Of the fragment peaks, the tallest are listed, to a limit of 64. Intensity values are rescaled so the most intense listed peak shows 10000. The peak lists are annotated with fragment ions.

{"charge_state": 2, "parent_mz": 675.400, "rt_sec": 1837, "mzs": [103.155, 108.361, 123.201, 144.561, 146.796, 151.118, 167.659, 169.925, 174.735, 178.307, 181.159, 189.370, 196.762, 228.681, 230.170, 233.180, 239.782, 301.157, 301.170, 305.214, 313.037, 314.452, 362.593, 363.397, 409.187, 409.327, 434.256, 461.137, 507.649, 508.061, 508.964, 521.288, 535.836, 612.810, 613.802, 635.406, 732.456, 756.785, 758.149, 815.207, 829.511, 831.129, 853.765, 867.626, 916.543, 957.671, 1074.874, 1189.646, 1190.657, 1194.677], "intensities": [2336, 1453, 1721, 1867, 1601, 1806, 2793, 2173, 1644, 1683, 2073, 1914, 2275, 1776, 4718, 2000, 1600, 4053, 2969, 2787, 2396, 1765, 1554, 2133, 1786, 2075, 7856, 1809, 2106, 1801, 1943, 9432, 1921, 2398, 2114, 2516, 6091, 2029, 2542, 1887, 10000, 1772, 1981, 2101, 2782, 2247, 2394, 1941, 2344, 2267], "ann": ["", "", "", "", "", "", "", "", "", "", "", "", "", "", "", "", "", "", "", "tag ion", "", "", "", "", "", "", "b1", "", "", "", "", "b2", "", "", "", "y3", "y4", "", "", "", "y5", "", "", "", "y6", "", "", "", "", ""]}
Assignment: [TMTpro]-ESPPPSK[TMTpro], 90%
Chemical formula: C48[13C]14H102N10[15N]4O18
Monoisotopic mass: 1348.7848 Da
Bonds covered: 4 of 6
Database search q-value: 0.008
From protein: Leupaxin (LPXN, O60711)
Position in protein: 80-86
Order taken from the database: P5-K7

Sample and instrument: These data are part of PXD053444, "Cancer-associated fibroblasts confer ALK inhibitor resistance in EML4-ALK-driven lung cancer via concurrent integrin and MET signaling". The sample was taken from Homo sapiens. The study asks how cancer-associated fibroblasts make EML4-ALK-driven non-small cell lung cancer cells resistant to ALK kinase inhibitors. Cell-type-specific labelling with amino acid precursors (CTAP) was combined with TMTpro 16-plex expression proteomics to compare cancer cells in monoculture and in coculture with fibroblasts, treated with vehicle (DMSO) or an ALK inhibitor, with 4 replicates each. All runs here are high-pH fractions of one multiplexed pool. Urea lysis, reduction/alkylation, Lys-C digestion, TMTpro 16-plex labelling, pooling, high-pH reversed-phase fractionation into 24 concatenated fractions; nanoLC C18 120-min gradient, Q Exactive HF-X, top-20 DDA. Sample conditions: run type: fraction series; extract: whole proteome (no phospho-enrichment); tmt channels: vehicle (DMSO) or ALK inhibitor (AL1), monoculture or coculture with fibroblasts, 4 replicates each; fraction: 11. The experiment used HCD for fragmentation.